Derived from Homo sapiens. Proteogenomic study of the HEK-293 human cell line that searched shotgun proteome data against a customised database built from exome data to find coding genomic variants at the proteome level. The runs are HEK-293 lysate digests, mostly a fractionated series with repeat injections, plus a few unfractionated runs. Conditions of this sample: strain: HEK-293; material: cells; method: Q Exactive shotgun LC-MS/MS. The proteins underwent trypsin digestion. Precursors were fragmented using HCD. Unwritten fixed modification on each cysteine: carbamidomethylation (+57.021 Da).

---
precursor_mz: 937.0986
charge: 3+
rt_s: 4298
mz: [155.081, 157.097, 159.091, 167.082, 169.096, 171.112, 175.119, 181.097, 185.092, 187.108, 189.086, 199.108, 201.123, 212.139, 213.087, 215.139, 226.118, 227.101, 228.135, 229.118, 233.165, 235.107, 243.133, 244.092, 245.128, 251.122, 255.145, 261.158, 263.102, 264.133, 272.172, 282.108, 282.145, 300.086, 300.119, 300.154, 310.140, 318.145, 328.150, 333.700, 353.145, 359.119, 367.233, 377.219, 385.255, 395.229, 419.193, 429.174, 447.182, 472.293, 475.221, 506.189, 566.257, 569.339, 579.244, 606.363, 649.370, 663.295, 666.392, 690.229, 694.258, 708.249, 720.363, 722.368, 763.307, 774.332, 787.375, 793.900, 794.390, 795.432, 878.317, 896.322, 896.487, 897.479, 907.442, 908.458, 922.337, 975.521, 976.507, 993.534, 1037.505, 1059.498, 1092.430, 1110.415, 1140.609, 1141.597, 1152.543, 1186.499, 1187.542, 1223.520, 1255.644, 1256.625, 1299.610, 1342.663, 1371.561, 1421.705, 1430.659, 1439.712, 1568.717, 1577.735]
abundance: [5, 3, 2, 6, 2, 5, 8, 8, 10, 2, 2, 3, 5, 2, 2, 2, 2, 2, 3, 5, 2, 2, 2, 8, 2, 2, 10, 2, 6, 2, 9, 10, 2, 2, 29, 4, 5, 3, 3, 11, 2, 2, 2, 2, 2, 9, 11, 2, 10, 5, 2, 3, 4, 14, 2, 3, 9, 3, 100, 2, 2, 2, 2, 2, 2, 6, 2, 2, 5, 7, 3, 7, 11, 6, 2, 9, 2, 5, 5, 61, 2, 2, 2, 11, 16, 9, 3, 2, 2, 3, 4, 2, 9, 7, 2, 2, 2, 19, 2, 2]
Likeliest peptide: TSFDQDSDVDIFPSDFPTEPPSLPR [99%]
Modifications: none; Chemical formula: C125H181N29O45; Calculated monoisotopic mass: 2808.2766 Da; Precursor error: -0.9 ppm; Cleavages seen: 19 of 24; Taxon: Homo sapiens; Order not fixed by the main ion series: T1-S2, F3-Q5, S7-D8, V9-D10
Fragment ions:
157.097,internal PS-CO
167.082,internal PS-H2O
171.112,internal PT-CO
175.119,y1
181.097,internal PT-H2O
185.092,internal PS
189.086,b2
199.108,internal PT
201.123,internal SL
227.101,internal EP
228.135,y4-NH3^2
229.118,internal DI
233.165,internal IF-CO
235.107,internal SF
244.092,internal DQ
245.128,internal FP
255.145,y2-NH3
261.158,internal IF
263.102,internal FD
264.133,internal PPS-H2O
272.172,y2
282.108,internal PSD-H2O
282.145,internal PPS
300.119,internal PSD
310.140,internal PTE-H2O
318.145,b3-H2O
328.150,internal PTE
333.700,y6^2
359.119,internal DQD
385.255,y3
395.229,internal PPSL
472.293,y4
475.221,internal FPTE
506.189,internal FDQD
569.339,y5
579.244,b5
649.370,y6-NH3
666.392,y6
694.258,b6
720.363,y13^2
793.900,y14^2
795.432,y7
878.317,b8-H2O
896.322,b8
896.487,y8
975.521,y9-H2O
976.507,y9-NH3
993.534,y9
1092.430,b10-H2O
1110.415,b10
1140.609,y10
1223.520,b11
1255.644,y11
1342.663,y12
1421.705,y13-H2O
1439.712,y13